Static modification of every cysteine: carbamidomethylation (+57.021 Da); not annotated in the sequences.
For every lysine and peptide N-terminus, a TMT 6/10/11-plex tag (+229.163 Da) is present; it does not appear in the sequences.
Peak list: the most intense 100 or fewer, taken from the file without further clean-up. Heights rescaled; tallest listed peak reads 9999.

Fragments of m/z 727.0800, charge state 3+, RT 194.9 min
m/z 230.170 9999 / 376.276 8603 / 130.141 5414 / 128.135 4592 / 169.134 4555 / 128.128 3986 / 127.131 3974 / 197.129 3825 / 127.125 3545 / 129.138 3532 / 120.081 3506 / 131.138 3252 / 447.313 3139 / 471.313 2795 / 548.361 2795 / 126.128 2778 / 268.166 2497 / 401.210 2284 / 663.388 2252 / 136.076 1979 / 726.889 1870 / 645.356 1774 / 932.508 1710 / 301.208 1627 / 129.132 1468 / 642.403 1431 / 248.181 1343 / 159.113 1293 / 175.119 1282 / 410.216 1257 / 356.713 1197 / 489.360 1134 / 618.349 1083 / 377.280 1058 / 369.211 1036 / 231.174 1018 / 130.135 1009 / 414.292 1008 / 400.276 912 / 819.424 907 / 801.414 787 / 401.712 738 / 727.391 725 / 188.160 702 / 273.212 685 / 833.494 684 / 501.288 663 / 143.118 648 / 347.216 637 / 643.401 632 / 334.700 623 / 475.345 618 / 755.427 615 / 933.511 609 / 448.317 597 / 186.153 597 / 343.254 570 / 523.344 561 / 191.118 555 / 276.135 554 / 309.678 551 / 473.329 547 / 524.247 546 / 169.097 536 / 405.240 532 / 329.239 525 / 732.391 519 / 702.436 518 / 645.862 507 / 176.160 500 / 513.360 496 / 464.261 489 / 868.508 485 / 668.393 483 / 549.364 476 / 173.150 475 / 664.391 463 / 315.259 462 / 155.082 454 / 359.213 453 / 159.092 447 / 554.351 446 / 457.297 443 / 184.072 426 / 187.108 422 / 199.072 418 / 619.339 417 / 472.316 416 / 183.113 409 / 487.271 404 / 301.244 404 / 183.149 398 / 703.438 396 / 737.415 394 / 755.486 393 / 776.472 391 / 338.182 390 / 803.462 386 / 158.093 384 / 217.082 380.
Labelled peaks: [(120.081, "imm F"), (126.128, "reporter"), (127.125, "reporter"), (127.131, "reporter"), (128.128, "reporter"), (128.135, "reporter"), (129.132, "reporter"), (129.138, "reporter"), (130.135, "reporter"), (130.141, "reporter"), (131.138, "reporter"), (230.170, "cleaved tag"), (231.174, "cleaved tag 13C"), (268.166, "int. PVA"), (273.212, "a1"), (276.135, "int. AFG"), (301.208, "b1"), (376.276, "y1"), (377.280, "y1 13C"), (414.292, "b2"), (447.313, "y2"), (448.317, "y2 13C"), (471.313, "b3"), (472.316, "b3 13C"), (548.361, "y3"), (549.364, "y3 13C"), (554.351, "b4-64"), (618.349, "b4"), (663.388, "y4"), (664.391, "y4 13C"), (668.393, "b5-64"), (732.391, "b5"), (755.427, "b6-64"), (776.472, "y5"), (801.414, "b6-18"), (819.424, "b6"), (833.494, "y6"), (868.508, "b7-64"), (932.508, "b7"), (933.511, "b7 13C")]
Rank 1: ALGM(ox)NSLPVAFGIDTAK [very strong, 99%]
Modified residues: oxidation on M4
Formula: C92[13C]8H165N21[15N]2O28S
Calculated monoisotopic mass: 2178.2124 Da
Intensity explained: 63%
Cleavages seen: 13 of 16
Taxon: Emiliania huxleyi
Observed mass: 2178.218 Da
Residues the ladder does not order: P8-F11

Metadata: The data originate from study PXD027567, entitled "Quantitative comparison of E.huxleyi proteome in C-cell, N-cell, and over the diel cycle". In terms of species, the sample is from Emiliania huxleyi. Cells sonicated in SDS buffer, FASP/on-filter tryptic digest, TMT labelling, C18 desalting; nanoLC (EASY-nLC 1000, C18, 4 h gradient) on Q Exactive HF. Digestion: trypsin. These are HCD spectra acquired on Q Exactive HF.